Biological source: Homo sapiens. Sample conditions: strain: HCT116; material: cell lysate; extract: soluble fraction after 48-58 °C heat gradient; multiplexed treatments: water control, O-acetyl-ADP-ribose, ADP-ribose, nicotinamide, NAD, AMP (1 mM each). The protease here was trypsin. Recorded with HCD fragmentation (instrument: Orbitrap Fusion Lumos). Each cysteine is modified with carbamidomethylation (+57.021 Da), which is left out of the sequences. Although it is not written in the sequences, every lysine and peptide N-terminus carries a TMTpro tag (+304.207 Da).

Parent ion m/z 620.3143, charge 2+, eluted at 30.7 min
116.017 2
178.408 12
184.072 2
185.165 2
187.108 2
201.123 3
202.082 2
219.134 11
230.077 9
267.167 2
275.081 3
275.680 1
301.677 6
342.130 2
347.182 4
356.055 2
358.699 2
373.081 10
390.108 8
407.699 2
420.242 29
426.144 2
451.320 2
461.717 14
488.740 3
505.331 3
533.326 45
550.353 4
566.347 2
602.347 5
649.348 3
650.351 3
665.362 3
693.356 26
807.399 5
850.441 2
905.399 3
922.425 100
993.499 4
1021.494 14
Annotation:
mz,ion
922.425,b_5
533.326,b_2
420.242,b_1
693.356,b_3
1021.494,b_6
219.134,y_2
230.077,ND internal
390.108,CND internal
807.399,b_4
993.499,a_6
505.331,a_2
665.362,a_3
201.123,y_2-H2O
905.399,b_5-NH3
275.081,CN internal
202.082,ND-CO internal
Assignment: DICNDVLS (prob. 99%)
Modified residues: only the fixed ones | Chemical formula: C45[13C]7H87N11[15N]2O19S | Calculated mass: 1238.6137 Da | Bond coverage: 6 of 7 | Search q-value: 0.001 | Measured neutral mass: 1238.614 Da | Peptide ends: one end was not made by the enzyme | Residues whose order the peaks leave open: L7-S8